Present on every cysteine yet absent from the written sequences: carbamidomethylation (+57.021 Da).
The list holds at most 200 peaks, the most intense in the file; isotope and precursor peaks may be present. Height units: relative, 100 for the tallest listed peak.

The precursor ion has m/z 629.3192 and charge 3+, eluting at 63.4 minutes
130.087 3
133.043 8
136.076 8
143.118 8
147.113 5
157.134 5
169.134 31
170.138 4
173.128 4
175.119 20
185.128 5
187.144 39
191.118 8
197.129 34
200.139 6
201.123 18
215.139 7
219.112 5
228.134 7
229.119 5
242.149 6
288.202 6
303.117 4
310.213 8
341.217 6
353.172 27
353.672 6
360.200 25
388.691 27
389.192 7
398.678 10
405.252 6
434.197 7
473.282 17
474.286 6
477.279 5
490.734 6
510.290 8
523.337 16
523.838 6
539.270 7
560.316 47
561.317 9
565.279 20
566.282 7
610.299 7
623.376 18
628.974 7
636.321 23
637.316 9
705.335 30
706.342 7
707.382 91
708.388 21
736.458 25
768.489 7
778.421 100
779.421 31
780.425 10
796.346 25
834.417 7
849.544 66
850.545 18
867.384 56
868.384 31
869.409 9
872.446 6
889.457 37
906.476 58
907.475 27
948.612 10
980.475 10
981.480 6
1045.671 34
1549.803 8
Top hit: CPPPLACALQAFSLGQR (almost certain)
Modifications: only the fixed ones
Share of listed intensity explained: 57%
Bonds covered: 11 of 16
Protein's organism: Homo sapiens
Precursor neutral mass: 1884.936 Da
Order taken from the database: C1-L5, G15-Q16
Fragment matches: a1 133.043, internal LA-CO 157.134, internal SL-CO 173.128, y1 175.119, internal LA 185.128, internal AF-CO 191.118, internal SL 201.123, internal AF 219.112, internal LQ 242.149, y3 360.200, internal PPPL 405.252, y4 473.282, y4+i 474.286, y9^2 510.290, y5 560.316, y5+i 561.317, b5 565.279, b5+i 566.282, internal PPLACA 610.299, b6 636.321, y6 707.382, y6+i 708.388, y7 778.421, y7+i 779.421, y7+2i 780.425, b7 796.346, b8 867.384, b8+i 868.384, y8-NH3 889.457, y8 906.476, y8+i 907.475, b9 980.475, b9+i 981.480

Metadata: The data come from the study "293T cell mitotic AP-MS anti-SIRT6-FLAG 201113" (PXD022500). This one is from Homo sapiens. Sample conditions: strain: HEK293T; material: cells; treatment: paclitaxel (mitotic arrest); time: mitosis; medium: DMEM with 10% fetal bovine serum; extract: anti-FLAG immunoprecipitation, in-gel digest. Proteins were cut into peptides with trypsin. Fragmentation by HCD; spectra measured on Q Exactive HF.